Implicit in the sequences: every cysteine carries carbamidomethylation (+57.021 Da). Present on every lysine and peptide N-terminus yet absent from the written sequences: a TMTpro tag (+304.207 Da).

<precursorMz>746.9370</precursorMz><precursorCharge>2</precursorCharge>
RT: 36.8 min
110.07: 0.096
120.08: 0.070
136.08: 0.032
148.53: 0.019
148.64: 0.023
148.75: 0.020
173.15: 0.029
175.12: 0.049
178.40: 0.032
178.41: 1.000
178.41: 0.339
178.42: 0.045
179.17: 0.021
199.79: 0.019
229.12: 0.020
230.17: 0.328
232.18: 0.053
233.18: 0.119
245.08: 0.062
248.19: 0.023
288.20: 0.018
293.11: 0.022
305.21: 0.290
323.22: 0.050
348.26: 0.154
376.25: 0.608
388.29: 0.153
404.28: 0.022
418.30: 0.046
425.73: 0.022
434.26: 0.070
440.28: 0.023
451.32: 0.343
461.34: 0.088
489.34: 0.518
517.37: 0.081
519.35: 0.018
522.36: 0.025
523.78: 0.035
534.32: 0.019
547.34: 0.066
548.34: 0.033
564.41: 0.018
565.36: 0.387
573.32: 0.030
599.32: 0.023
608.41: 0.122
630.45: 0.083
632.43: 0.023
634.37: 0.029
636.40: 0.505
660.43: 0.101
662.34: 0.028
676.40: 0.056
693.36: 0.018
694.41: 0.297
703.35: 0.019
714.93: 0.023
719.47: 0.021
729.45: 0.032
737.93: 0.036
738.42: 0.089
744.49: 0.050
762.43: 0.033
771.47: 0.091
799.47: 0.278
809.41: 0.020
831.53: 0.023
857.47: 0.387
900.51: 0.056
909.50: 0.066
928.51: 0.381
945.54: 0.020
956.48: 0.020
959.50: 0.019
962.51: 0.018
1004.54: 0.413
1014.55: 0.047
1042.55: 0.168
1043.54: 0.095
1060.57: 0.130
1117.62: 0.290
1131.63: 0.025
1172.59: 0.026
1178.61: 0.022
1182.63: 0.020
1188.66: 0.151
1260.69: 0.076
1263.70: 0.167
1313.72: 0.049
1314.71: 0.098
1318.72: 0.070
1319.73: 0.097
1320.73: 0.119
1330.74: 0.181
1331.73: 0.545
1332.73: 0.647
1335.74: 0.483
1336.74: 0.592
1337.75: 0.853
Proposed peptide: ALFYENK
Posterior probability: 99%
Modified residues: only the fixed ones | Molecular formula: C58[13C]14H111N11[15N]4O18 | Explained intensity: 41% | Source protein: Eukaryotic translation initiation factor 5B (EIF5B, O60841) | Protein's organism: Homo sapiens | Termini: one end was not made by the enzyme
Ions assigned:
b1: 376.25
b2: 489.34
b3: 636.40
y5: 1004.54
y4: 857.47
y2: 565.36
b5: 928.51
y1: 451.32
y3: 694.41
y6: 1117.62
intact tag: 305.21
b4: 799.47
b6: 1042.55
a1: 348.26
a3: 608.41
a4: 771.47
p-NH3++: 738.42
a2: 461.34
F immonium: 120.08
a5: 900.51
y3-H2O: 676.40
a6: 1014.55
p-H2O++: 737.93
y2-NH3: 548.34
Y immonium: 136.08

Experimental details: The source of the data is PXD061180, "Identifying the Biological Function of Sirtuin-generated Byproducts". Source organism: Homo sapiens. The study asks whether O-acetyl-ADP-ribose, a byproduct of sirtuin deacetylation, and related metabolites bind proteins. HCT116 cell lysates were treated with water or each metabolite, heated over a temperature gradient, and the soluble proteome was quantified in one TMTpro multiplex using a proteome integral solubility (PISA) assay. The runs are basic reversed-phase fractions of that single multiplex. Sample details: strain: HCT116; material: cell lysate; extract: soluble fraction after 48-58 °C heat gradient; multiplexed treatments: water control, O-acetyl-ADP-ribose, ADP-ribose, nicotinamide, NAD, AMP (1 mM each). The enzyme used for digestion was trypsin. The measurements used Orbitrap Fusion Lumos as the mass spectrometer and HCD for fragmentation.